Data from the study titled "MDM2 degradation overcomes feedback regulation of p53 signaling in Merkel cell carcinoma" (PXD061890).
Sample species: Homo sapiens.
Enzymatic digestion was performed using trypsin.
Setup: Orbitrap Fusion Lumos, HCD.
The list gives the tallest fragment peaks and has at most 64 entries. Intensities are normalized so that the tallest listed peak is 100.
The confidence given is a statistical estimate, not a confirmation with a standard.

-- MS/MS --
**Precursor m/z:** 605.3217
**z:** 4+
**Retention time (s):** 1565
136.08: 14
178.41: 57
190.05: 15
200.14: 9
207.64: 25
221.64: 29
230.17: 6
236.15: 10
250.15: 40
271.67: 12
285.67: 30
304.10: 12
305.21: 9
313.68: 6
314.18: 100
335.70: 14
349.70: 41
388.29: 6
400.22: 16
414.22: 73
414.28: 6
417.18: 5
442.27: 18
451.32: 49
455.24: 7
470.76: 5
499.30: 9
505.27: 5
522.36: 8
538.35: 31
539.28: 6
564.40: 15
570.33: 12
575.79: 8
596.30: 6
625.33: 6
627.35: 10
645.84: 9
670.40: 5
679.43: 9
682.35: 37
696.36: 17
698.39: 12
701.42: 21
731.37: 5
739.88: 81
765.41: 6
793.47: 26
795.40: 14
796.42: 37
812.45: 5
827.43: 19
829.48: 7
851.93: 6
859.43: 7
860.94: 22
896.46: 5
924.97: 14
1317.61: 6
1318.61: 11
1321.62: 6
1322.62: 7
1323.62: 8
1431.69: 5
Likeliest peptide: [+304.2071]-HGAGAEISTVNPEQYSK[+304.2071] with a sodium ion in place of a proton (+21.982 Da); the site is not settled, probable, 90%
Observed mass: 2417.258 Da
Annotation: 136.08 Imm-Y, 221.64 b(1)^2+, 250.15 b(2)^2+, 285.67 b(3)^2+, 305.21 intact tag, 314.18 b(4)^2+, 349.70 b(5)^2+, 414.22 b(6)^2+, 414.28 a(1), 442.27 b(1), 451.32 y(1), 470.76 b(7)^2+, 499.30 b(2), 505.27 b(8)-H2O^2+, 538.35 y(2), 539.28 y(6)^2+, 570.33 b(3), 596.30 y(7)^2+, 627.35 b(4), 645.84 y(8)^2+, 670.40 a(5), 696.36 y(9)^2+, 698.39 b(5), 701.42 y(3), 731.37 y(10)-NH3^2+, 739.88 y(10)^2+, 795.40 b(13)^2+, 796.42 y(11)^2+, 812.45 y(4)-NH3, 827.43 b(6), 829.48 y(4), 851.93 y(12)-H2O^2+, 859.43 b(14)^2+, 860.94 y(12)^2+, 896.46 y(13)^2+, 924.97 y(14)^2+